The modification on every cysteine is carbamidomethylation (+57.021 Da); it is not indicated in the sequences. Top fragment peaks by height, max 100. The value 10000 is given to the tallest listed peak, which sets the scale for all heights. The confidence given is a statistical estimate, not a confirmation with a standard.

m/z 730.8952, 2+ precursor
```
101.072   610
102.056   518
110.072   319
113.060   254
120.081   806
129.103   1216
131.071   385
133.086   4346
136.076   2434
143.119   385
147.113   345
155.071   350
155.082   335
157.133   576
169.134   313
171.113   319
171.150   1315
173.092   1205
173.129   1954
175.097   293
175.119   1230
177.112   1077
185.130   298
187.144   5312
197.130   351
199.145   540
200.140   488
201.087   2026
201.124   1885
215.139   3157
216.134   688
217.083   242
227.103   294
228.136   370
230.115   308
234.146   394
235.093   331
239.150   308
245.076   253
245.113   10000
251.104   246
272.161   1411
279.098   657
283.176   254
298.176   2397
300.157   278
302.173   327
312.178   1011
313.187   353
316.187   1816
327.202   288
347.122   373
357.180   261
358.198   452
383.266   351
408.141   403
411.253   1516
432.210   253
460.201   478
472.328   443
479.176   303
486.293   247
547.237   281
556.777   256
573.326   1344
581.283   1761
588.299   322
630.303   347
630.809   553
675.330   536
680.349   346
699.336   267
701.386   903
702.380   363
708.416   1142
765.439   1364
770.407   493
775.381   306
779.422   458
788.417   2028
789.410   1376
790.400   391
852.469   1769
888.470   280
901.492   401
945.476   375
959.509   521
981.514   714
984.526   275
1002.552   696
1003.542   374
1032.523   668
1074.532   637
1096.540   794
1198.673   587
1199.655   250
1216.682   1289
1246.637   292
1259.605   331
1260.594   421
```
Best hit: TLTISGSDISKLPE (prob. 99%)
Modified residues: none; Chemical formula: C63H109N15O24; Precursor error: -0.8 ppm; Intensity explained: 34%; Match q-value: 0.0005; Precursor neutral mass: 1459.776 Da; Residues the ladder does not order: T1-L2, S5-G6, S7-D8, P13-E14
Matched peaks:
immonium E 102.056
a2+ 187.144
b2-H2O+ 197.130
b2+ 215.139
y2-H2O+ 227.103
y2+ 245.113
b3-H2O+ 298.176
int. TIS 302.173
b3+ 316.187
int. SGSD 347.122
y3+ 358.198
y4+ 486.293
b6+ 573.326
b8+ 775.381
b9+ 888.470
y10+ 1032.523
b12-H2O+ 1198.673
b12-NH3+ 1199.655
b12+ 1216.682

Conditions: The sample comes from Marchantia polymorpha. Enzyme used for proteolysis: trypsin. Fragment spectra were generated by HCD and measured on Q Exactive.